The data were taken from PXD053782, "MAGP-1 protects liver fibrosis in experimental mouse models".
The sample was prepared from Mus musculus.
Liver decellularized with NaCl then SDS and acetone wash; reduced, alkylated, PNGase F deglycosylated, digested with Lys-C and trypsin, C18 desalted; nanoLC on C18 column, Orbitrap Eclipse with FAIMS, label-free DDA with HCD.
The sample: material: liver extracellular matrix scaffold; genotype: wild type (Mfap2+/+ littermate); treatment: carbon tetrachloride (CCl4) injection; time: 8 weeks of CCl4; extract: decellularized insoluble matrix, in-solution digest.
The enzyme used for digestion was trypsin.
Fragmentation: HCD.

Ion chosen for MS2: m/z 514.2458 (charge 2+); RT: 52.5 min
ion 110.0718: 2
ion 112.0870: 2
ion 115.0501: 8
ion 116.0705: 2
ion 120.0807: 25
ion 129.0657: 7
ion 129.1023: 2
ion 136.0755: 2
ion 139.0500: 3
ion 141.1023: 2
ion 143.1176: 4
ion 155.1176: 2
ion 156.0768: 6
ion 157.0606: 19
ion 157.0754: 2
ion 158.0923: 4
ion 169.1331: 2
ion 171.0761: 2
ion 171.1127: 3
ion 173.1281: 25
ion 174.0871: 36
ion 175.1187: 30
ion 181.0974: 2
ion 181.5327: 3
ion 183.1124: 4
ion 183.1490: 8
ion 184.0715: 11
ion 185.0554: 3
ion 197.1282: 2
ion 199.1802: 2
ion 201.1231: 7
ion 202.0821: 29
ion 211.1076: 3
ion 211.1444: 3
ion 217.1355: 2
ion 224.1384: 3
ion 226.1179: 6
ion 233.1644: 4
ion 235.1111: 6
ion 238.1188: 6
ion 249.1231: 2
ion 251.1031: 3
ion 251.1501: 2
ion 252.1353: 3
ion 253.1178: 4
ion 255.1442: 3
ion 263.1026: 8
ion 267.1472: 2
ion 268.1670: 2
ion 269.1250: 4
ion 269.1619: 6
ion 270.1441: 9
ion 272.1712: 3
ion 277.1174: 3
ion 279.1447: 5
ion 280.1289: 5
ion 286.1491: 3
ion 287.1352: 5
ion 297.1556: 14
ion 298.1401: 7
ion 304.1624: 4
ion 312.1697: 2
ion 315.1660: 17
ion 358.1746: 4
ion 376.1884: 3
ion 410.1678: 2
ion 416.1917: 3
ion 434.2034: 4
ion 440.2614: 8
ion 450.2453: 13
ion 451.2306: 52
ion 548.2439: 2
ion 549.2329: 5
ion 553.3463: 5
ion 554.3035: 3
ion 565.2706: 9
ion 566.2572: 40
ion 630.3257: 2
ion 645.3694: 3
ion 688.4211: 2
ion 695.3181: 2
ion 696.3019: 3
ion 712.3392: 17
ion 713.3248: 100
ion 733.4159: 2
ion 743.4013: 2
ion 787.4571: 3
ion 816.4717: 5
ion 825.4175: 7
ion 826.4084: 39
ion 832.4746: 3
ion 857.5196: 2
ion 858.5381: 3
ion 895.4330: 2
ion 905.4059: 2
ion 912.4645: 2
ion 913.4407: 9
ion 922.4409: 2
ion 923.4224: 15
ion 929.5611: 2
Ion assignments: y1 +R = 175.1187, y2 +Q(+0.98) = 304.1624, y3 +F = 451.2306, y4 +D = 566.2572, y5 +F = 713.3248, y6 +L = 826.4084, y7 +S = 913.4407, b2 +NS = 202.0821, b3 +L = 315.1660, y1-NH3 = 158.0923, y2-H2O = 286.1491, y2-NH3 = 287.1352, y3-NH3 = 434.2034, y4-H2O = 548.2439, y4-NH3 = 549.2329, y5-H2O = 695.3181, y5-NH3 = 696.3019, y7-H2O = 895.4330, b2-H2O = 184.0715, b2-NH3 = 185.0554, b3-H2O = 297.1556, b3-NH3 = 298.1401, a2 = 174.0871, internal SL-CO = 173.1281, internal SL-H2O = 183.1124, internal SL = 201.1231, internal FQ(+0.98)-CO = 249.1231, internal FD = 263.1026, internal FQ(+0.98) = 277.1174, internal LFD = 376.1884, internal FDF = 410.1678, Imm-R-NH3 = 112.0870, Imm-F = 120.0807
Best candidate: NSLFDFQ(+0.98)R
Probability: 0.99
Alternative assignments: none
Mods: deamidation on Q7; Formula: C46H66N12O15; Monoisotopic mass: 1026.4771 Da; Error: -0.0 ppm; Share of listed intensity explained: 64%; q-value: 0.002; Protein's organism: Mus musculus; Measured neutral mass: 1026.477 Da; Residues the ladder does not order: none